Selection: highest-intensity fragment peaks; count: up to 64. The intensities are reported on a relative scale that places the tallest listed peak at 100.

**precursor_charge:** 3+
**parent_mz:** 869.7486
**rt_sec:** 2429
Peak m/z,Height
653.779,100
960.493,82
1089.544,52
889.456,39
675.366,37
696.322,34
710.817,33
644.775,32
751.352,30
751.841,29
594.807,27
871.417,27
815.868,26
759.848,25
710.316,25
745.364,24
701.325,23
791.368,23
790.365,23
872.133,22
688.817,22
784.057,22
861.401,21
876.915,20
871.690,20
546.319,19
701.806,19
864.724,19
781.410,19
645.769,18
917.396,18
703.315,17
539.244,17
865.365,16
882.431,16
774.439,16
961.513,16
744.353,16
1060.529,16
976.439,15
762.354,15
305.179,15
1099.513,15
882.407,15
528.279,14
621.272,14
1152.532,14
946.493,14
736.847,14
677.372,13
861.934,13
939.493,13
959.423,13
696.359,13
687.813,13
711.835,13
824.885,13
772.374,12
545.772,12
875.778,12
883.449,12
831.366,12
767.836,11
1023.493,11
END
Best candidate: DKFDNGLADTNDLVEADVEQLSAK
Posterior probability: 99%
Modifications: none; Mass error: -4.1 ppm; Explained intensity: 53%
Matched peaks: {"305.179": "y3", "546.319": "y5", "675.366": "y6", "774.439": "y7", "889.456": "y8", "960.493": "y9", "1089.544": "y10", "594.807": "y11(2+)", "790.365": "b7", "861.401": "b8", "976.439": "b9", "539.244": "b10(2+)", "653.779": "b12(2+)", "710.316": "b13(2+)", "759.848": "b14(2+)", "917.396": "b17(2+)", "772.374": "b7-18", "959.423": "b9-17", "644.775": "b12-18(2+)", "701.325": "b13-18(2+)", "701.806": "b13-17(2+)", "751.352": "b14-17(2+)", "815.868": "b15-17(2+)", "710.817": "b13(2+) M+1", "791.368": "b7 M+1"}

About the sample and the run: The sample analysed here came from Flavobacterium sp. F52. Conditions of this sample: strain: DSM2064 (UW101); material: whole cells; medium: minimal A medium with glucose. Peptides were produced with trypsin as the protease. Mass spectrometer used: Orbitrap Fusion.